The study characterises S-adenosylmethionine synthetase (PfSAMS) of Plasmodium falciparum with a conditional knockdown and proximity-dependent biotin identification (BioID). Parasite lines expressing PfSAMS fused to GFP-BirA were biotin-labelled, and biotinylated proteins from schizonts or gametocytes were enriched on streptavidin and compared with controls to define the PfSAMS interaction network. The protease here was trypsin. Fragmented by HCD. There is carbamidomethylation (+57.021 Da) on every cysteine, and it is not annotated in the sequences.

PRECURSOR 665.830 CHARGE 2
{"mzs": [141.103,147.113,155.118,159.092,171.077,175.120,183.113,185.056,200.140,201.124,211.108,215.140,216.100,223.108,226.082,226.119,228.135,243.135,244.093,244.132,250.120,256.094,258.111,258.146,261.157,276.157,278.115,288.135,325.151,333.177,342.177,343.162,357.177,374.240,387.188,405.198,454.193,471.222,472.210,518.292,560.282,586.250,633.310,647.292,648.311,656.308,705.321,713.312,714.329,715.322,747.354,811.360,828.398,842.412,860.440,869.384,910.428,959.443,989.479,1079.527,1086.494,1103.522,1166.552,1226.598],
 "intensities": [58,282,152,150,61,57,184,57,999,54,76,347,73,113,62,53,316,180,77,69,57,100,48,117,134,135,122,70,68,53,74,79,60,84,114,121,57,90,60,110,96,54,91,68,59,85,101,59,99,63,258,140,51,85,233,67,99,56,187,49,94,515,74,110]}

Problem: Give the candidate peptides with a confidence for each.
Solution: NLNELNDIEEK
Posterior probability: 0.99

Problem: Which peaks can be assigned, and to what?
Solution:
147.113 y1
200.140 a2
211.108 b2-NH3
215.140 internal-EL-CO
216.100 internal-NE-CO
226.082 internal-NE-H2O
228.135 b2
243.135 internal-EL
244.093 internal-NE
258.146 y2-H2O
276.157 y2
325.151 b3-NH3
342.177 b3
343.162 internal-LND
357.177 internal-LNE
387.188 y3-H2O
405.198 y3
454.193 b4-NH3
471.222 b4
633.310 y5
747.354 y6
860.440 y7
989.479 y8
1086.494 y9-NH3
1103.522 y9

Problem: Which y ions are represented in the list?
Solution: y1, y2, y3, y5, y6, y7, y8 and y9.

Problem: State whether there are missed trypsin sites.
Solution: The peptide contains none.

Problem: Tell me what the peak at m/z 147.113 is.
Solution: The peak at m/z 147.113 is the ion y1, which here means the last residue (K), charge 1+.

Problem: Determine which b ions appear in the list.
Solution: b2, b3 and b4.